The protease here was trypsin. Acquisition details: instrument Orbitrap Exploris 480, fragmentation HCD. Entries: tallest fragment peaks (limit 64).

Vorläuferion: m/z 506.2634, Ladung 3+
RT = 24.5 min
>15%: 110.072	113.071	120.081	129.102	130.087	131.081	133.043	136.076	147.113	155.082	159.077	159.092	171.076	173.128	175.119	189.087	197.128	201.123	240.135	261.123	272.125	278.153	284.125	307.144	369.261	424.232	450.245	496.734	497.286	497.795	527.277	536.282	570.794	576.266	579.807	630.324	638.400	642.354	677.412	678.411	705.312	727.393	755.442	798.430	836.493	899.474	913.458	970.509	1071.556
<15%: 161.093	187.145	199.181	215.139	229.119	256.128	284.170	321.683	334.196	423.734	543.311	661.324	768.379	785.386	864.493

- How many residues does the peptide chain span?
  14 residues.

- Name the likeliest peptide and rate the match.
  GTVTSTATC[Carbamidomethyl]IQLHK (99%)

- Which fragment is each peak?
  {"110.072": "H immonium", "129.102": "y1-H2O", "130.087": "y1-NH3", "131.081": "a2", "133.043": "C(cam) immonium", "147.113": "y1", "159.077": "b2", "240.135": "b3-H2O", "284.170": "y2", "450.245": "y7^2", "527.277": "y9-H2O^2", "536.282": "y9^2", "570.794": "y10-H2O^2", "579.807": "y10^2", "630.324": "y11^2", "638.400": "y5", "798.430": "y6", "899.474": "y7", "970.509": "y8", "1071.556": "y9"}

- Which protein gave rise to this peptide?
  Disco-interacting protein 2 homolog A (Dip2a, Q8BWT5), residues 963 to 976.